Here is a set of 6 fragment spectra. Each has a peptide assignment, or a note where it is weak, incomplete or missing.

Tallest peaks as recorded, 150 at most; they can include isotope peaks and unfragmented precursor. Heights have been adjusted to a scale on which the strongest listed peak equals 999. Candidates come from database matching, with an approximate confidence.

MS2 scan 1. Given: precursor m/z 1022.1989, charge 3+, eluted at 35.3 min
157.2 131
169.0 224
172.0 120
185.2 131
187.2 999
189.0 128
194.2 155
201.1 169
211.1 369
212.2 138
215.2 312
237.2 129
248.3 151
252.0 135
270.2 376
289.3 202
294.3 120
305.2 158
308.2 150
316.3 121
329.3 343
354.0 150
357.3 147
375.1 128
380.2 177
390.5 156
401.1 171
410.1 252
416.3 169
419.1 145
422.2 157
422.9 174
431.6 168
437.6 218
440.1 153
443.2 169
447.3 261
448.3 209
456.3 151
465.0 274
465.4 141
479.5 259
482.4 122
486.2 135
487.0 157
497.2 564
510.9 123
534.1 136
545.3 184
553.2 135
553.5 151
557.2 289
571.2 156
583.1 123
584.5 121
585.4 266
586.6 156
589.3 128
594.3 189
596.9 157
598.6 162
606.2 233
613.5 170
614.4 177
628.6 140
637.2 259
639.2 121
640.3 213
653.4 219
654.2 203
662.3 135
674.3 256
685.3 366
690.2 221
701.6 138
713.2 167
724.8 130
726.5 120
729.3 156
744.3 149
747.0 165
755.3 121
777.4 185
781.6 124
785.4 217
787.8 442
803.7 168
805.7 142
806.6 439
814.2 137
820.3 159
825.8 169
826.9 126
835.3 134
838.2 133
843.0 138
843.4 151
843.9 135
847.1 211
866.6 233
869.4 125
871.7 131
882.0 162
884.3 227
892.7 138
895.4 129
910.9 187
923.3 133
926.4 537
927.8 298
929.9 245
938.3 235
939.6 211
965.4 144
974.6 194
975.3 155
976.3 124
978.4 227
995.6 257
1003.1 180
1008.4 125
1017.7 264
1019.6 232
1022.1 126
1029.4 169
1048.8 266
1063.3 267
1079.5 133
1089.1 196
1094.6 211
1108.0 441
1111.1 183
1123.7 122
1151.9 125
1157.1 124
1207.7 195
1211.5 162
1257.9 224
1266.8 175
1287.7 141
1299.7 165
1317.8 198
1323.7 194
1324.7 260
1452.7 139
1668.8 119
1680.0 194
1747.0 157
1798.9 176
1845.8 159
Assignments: -
ID: no peptide assigned

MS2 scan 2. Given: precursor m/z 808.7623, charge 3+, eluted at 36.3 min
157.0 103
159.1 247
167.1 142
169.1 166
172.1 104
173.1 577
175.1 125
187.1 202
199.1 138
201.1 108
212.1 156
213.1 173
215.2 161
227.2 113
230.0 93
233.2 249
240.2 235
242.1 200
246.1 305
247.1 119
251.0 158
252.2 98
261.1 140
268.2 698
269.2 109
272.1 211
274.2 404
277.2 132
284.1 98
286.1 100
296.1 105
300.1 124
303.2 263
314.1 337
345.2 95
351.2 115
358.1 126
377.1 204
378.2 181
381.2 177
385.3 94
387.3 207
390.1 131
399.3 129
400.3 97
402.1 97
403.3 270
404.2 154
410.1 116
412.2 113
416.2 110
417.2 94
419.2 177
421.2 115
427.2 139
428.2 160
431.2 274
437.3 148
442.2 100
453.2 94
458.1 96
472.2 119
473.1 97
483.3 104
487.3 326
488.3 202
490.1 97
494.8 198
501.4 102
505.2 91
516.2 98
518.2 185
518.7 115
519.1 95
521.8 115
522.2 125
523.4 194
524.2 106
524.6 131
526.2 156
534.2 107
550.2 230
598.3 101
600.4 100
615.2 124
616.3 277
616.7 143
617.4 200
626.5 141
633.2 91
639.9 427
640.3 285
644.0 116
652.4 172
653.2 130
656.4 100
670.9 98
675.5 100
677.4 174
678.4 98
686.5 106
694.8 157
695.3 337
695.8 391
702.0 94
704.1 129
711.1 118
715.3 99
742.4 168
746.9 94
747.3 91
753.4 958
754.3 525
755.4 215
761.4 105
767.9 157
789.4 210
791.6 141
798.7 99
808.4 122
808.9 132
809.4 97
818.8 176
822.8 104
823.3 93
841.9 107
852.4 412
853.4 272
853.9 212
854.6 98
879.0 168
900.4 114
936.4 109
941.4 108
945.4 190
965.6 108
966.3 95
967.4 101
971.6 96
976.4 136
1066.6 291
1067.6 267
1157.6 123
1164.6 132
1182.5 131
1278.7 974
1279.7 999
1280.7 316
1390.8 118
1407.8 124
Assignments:
y1: 175.1
y2: 246.1
y3: 303.2
y4: 416.2
y5: 487.3
y6: 616.3
y7: 753.4
y8: 852.4
y9: 965.6
y10: 1066.6
y12: 1278.7
y12^2+: 639.9
y13^2+: 704.1
b2: 201.1
y3-17: 286.1
y4-17: 399.3
a2: 173.1
y6-18 or y16^3+: 598.3
imm W: 159.1
y7 M+1: 754.3
ID: TVPGLYSWLQPDTIVHEAIGAR with an M+1 precursor 98%
Monoisotopic mass: 2422.2645 Da
Matched intensity: 24%
Protein match: Choice-of-anchor I domain-containing protein (CHLRE_08g359300v5, A8JGF3)

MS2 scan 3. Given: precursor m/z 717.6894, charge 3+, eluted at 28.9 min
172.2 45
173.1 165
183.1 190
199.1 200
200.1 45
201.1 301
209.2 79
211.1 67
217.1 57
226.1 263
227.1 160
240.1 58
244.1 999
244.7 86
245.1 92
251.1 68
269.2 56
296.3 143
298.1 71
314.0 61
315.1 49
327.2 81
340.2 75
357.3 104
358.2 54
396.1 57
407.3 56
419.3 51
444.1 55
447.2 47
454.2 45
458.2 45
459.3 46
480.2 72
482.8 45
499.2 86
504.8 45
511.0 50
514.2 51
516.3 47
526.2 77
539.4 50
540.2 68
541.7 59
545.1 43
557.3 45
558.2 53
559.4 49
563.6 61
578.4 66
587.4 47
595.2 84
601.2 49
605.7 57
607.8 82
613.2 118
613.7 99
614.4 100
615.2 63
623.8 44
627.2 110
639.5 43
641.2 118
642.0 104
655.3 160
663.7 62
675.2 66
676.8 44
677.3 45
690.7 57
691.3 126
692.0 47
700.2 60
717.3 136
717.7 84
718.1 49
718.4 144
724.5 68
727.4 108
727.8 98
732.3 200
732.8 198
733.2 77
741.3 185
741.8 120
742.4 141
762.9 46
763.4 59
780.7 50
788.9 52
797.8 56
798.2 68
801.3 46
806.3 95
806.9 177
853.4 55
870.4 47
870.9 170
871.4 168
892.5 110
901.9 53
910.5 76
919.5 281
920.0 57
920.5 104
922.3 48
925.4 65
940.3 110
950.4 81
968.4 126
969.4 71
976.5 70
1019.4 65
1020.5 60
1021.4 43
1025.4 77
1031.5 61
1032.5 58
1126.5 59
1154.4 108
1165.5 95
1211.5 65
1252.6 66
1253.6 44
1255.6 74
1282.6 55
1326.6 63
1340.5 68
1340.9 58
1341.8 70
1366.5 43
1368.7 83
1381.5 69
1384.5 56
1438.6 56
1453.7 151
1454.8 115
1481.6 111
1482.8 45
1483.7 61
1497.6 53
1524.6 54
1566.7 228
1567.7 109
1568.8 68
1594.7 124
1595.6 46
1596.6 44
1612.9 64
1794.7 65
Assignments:
y2: 244.1
y3: 357.3
y4: 458.2
y5: 557.3
y8: 742.4
y10: 870.4
y13: 1165.5
y14: 1252.6
y15^2+: 655.3
y17: 1453.7
y17^2+: 727.8
y18: 1524.6
y18^2+: 762.9
y19^2+: 806.9
y20^2+: 870.9
y21^2+: 919.5
b2: 201.1
b5: 540.2
b14^2+: 641.2
b19: 1594.7
b21: 1794.7
y2-18: 226.1
y3-17: 340.2
y8-18: 724.5
b2-18: 183.1
b3-18: 296.3
b11-18: 968.4
a2: 173.1
b6 or y14^2+: 627.2
b11-18 M+1: 969.4
y14 M+1: 1253.6
y17 M+1: 1454.8
b19 M+1: 1595.6
ID: ISLPESAGSGSGSEGAGAGVTLPK with a sodium ion in place of a proton (+21.982 Da); the site is not settled 90%
Protein match: Rhodanese domain-containing protein (CHLRE_05g247450v5, A0A2K3DS48)

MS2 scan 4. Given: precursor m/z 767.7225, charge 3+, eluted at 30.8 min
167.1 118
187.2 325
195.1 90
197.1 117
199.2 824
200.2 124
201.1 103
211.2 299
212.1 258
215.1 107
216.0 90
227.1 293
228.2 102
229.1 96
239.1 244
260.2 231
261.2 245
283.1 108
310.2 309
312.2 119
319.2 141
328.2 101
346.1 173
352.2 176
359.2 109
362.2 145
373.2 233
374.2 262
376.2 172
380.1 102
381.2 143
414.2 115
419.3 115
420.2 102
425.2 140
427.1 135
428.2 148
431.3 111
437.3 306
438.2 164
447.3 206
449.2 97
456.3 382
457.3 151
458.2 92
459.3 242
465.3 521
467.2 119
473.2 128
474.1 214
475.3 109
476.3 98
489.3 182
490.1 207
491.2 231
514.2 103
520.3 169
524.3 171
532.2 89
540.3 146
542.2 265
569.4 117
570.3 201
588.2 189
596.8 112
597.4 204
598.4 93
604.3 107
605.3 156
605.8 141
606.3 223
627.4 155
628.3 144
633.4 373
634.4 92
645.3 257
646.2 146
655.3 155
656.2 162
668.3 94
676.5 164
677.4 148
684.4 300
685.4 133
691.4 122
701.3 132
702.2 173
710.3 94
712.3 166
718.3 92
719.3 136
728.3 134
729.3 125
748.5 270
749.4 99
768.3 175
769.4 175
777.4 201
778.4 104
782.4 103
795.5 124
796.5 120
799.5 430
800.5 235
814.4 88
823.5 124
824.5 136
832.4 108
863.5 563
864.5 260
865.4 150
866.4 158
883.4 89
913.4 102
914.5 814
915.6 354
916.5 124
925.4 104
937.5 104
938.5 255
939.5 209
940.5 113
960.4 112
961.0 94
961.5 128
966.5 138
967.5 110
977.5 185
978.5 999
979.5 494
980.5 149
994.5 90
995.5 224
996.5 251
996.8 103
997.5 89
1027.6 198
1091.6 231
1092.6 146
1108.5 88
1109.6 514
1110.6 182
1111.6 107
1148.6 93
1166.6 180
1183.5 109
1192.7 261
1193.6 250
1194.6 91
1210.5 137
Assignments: -
ID: no confident match

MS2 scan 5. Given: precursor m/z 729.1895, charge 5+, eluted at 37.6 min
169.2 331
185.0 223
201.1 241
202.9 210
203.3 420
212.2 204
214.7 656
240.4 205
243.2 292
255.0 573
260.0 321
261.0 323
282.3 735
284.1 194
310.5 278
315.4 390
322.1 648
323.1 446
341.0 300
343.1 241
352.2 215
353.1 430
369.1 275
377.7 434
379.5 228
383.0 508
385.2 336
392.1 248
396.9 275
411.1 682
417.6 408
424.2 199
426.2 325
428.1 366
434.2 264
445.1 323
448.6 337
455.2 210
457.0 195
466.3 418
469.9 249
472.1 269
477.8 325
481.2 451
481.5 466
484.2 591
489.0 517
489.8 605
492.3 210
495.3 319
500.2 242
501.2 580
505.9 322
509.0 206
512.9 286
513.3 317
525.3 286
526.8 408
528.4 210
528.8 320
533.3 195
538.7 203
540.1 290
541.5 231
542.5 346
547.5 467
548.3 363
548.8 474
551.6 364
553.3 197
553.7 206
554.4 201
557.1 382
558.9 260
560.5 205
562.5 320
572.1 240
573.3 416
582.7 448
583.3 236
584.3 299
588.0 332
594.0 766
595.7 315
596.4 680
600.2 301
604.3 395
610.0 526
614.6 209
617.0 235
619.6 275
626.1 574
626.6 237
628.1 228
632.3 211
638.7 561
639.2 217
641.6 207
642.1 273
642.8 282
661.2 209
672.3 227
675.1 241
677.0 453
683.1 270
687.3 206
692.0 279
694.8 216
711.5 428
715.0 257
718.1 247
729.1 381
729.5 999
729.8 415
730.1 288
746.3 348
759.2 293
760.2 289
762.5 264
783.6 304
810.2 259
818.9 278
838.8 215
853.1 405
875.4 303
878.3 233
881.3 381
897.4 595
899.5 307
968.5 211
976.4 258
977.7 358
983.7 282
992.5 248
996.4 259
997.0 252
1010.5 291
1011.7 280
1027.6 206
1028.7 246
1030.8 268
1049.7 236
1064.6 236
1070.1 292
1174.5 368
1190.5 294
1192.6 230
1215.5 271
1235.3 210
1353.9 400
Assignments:
y4^2+: 202.9
y6: 604.3
y9: 875.4
y10: 976.4
y12: 1192.6
b9: 897.4
b10: 1010.5
b13^2+: 641.6
b20^2+: 968.5
b2-18: 212.2
b5-18: 553.3
b5-17: 554.4
ID: KTVELASPALEAAAPAISNTVSDVLESTGVDLSAVSK with an M+1 precursor 55%

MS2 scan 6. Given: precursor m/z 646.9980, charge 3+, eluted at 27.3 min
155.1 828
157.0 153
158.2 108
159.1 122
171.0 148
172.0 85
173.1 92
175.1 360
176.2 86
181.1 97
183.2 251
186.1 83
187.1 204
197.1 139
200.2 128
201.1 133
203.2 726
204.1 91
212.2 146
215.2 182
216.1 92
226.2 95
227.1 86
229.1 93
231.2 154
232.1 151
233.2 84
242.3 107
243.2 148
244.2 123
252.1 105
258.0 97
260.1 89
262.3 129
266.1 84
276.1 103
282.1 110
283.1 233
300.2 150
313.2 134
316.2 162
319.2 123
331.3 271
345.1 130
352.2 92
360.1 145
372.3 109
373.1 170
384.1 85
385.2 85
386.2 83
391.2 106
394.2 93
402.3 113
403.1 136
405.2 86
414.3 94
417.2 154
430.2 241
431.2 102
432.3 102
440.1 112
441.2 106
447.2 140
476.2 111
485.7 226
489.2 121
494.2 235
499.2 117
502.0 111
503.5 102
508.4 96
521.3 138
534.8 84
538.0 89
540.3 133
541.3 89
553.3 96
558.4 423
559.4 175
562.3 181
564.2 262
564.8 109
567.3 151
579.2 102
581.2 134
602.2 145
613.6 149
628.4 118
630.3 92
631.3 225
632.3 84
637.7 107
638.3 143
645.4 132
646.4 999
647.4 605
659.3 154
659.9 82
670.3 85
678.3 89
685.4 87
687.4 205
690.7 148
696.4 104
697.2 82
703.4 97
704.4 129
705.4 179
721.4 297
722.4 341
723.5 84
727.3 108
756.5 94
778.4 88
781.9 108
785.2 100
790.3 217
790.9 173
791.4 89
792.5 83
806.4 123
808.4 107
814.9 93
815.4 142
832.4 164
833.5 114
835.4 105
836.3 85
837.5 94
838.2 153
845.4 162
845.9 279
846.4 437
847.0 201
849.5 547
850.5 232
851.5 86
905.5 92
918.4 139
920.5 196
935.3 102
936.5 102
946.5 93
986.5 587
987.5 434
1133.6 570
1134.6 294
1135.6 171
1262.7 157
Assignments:
y1: 175.1
y2: 232.1
y4: 430.2
y5: 558.4
y6: 721.4
y7: 849.5
y8: 986.5
y9: 1133.6
y9^2+: 567.3
b2: 231.2
y3-18: 313.2
y6-18: 703.4
y7-17: 832.4
b6-18: 659.3
a2: 203.2
y5 M+1: 559.4
y7 M+1: 850.5
y8 M+1: 987.5
y9 M+1: 1134.6
ID: VMQGNFKFHQYQVVGR with an M+1 precursor 95%
Monoisotopic mass: 1936.9730 Da
Matched intensity: 24%
Protein match: 60S ribosomal protein L18a (CHLRE_01g047750v5, A8HN50)

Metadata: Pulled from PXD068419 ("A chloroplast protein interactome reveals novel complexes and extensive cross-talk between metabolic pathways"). In terms of species, the sample is from Chlamydomonas reinhardtii. Cryo-ground cells, digitonin solubilization, anti-FLAG magnetic bead pull-down with 3xFLAG peptide elution, short SDS-PAGE, in-gel trypsin digestion; nanoLC C18 30-min gradient, Orbitrap Fusion Lumos DDA positive mode, HCD ion-trap MS2. The proteins had been digested by trypsin. These spectra were measured on Orbitrap Fusion Lumos. Fragment m/z values are accurate only to about 0.5.